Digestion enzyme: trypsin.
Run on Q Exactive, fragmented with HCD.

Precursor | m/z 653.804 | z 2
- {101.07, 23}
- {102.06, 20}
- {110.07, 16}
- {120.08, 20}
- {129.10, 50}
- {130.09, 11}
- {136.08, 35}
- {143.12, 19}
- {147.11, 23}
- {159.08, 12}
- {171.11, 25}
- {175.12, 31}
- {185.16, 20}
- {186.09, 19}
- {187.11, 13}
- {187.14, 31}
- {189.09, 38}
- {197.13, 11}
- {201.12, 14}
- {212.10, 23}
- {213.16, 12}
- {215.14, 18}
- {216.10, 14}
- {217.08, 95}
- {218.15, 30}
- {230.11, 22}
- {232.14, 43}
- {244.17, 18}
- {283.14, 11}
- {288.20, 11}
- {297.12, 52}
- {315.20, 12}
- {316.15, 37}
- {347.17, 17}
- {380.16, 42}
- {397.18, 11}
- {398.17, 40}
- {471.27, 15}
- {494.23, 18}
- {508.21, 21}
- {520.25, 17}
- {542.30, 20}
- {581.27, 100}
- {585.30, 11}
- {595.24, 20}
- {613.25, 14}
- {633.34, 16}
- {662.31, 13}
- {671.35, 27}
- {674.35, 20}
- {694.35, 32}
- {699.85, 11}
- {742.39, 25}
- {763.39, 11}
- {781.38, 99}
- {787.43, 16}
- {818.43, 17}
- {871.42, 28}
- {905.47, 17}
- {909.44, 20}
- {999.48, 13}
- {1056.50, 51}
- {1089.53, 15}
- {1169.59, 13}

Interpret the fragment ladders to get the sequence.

The neutral mass calculated from the precursor m/z 653.804 and charge 2+ is 1305.593 Da.

y ladder as read from the C-terminus, with water plus a proton (19.018) as the base:
y1 175.12: +156.10 = R
y2 232.14: +57.02 = G
y3 347.17: +115.03 = D
y4 494.23: +147.06 = F
y5 581.27: +87.04 = S
y6 694.35: +113.08 = L/I
y7 781.38: +87.03 = S
y8 909.44: +128.06 = Q
Step from the final y ion to the whole peptide (MH+): 397.16 = an unresolved gap

b series from the N-terminal end, starting value H+ (1.007):
b ion 297.12: +296.11 = an unresolved gap
b ion 398.17: +101.05 = T
b ion 613.25: +215.08 = possibly N + T, or Q + S

That gives {296.11}TQSLSFDGR; these steps do not settle the rest. Each L may be isoleucine.

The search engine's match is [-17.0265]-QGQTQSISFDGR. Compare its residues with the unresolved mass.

296.11 Da is [-17.0265]-QGQ, whose residues add up to 296.112.
The peptide's calculated mass is 1305.595 Da.

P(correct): 99%
Assigned peaks: 101.07: immonium Q | 120.08: immonium F | 175.12: y1 | 232.14: y2 | 297.12: b3 | 347.17: y3 | 380.16: b4-H2O | 398.17: b4 | 494.23: y4 | 508.21: b5-H2O | 581.27: y5 | 595.24: b6-H2O | 613.25: b6 | 694.35: y6 | 781.38: y7 | 909.44: y8